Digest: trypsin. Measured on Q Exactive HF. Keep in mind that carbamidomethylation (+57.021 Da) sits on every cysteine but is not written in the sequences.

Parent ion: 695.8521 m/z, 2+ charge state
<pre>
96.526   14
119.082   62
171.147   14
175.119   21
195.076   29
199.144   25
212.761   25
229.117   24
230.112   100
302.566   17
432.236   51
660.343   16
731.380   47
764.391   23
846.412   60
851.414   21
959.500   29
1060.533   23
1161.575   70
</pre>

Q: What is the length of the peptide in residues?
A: It contains 12 residues.

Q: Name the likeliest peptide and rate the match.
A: TQTTLDALDWAR
Chance of being right: 99%

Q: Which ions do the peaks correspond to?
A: 175.119: y1, 229.117: internal LD, 230.112: b2, 432.236: y3, 660.343: y5, 731.380: y6, 846.412: y7, 959.500: y8, 1060.533: y9, 1161.575: y10

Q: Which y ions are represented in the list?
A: y1, y3, y5, y6, y7, y8, y9 and y10.

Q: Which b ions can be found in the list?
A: b2.